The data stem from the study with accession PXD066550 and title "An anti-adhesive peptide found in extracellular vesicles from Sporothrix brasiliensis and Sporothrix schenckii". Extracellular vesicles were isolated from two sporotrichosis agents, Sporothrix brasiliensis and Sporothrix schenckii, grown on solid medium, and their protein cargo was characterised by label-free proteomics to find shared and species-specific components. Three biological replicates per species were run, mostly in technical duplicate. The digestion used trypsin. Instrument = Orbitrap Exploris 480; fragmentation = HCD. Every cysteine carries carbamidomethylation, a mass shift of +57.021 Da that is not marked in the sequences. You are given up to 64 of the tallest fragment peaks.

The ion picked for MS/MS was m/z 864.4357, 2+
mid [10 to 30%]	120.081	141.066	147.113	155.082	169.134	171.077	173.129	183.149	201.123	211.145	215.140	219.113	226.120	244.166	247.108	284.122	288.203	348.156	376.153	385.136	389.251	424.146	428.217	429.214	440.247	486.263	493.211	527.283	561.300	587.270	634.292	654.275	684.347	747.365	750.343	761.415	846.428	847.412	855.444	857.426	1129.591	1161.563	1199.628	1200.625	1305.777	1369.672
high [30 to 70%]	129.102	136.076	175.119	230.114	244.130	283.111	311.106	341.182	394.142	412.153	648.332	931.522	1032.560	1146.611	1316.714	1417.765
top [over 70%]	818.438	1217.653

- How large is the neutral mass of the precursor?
  By the relation M = (m/z − 1.00728) × 2, M is 1726.857 Da.

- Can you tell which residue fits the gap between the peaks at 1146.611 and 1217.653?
  gap=71.042; residue=alanine (A); residue mass=71.037

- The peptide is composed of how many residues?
  It contains 16 residues.

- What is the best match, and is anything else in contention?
  M[Oxidation]YTVANTLGISGDTIR - high

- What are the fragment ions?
  175.119 y(1), 288.203 y(2), 389.251 y(3), 561.300 y(5), 648.332 y(6), 761.415 y(7), 818.438 y(8), 931.522 y(9), 1032.560 y(10), 1146.611 y(11), 1217.653 y(12), 1316.714 y(13), 1417.765 y(14), 311.106 b(2), 412.153 b(3), 486.263 y(4)-H2O, 1129.591 y(11)-NH3, 1199.628 y(12)-H2O, 1200.625 y(12)-NH3, 247.108 b(2)-CH4SO, 348.156 b(3)-CH4SO, 394.142 b(3)-H2O, 493.211 b(4)-H2O, 283.111 a(2), 173.129 internal TV-CO, 201.123 internal TV, 215.140 internal TL, 136.076 imm(Y)